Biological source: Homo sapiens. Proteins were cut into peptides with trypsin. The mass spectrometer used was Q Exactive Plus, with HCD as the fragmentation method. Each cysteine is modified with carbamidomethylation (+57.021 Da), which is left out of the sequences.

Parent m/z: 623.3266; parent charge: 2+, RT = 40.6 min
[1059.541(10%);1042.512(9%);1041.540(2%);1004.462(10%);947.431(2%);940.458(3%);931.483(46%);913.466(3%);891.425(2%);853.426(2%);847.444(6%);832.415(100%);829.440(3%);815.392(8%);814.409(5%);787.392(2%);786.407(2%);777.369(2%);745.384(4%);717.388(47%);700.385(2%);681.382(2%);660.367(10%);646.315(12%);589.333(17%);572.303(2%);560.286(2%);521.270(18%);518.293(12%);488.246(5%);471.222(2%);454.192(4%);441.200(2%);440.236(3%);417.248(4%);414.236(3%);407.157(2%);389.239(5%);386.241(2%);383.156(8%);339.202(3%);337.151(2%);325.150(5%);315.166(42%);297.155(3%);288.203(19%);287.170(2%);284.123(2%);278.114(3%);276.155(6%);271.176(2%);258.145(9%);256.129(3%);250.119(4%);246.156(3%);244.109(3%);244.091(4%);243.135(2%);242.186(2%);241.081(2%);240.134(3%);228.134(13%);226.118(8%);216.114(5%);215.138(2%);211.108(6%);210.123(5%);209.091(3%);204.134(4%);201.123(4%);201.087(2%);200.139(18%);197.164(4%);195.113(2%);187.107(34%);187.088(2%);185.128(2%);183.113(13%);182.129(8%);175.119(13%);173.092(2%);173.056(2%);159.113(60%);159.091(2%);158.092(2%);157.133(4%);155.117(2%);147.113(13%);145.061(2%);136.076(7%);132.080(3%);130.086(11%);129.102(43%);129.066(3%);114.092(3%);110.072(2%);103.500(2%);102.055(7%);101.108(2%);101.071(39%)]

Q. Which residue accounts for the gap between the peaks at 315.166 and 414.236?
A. The interval measures 99.070 and matches valine (V), residue mass 99.068.

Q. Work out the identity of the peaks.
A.
y8 832.415
a2 159.113
y7 717.388
y9 931.483
b3 315.166
imm. Q 101.071
b2 187.107
y2 288.203
internal VQ-CO 200.139
y10-H2O^2+ 521.270
y5 589.333
y1 175.119
internal VQ 228.134
y4 518.293
y6 660.367
y10 1059.541
y10-NH3 1042.512
y8-NH3 815.392
imm. E 102.055
y8-H2O 814.409
y3 417.248
internal N(deam)GA 244.091
b4 414.236
y9-H2O 913.466
internal GA 129.066
b3-H2O 297.155
internal N(deam)G 173.056
internal EL-CO 215.138
internal N(deam)G-CO 145.061
a3 287.170
internal EL 243.135
y10-H2O 1041.540
y2-NH3 271.176
y5-NH3 572.303
internal AT 173.092
y1-NH3 158.092
a4 386.241

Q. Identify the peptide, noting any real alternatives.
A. SVQVN(deam)GAATELR
How sure: near certain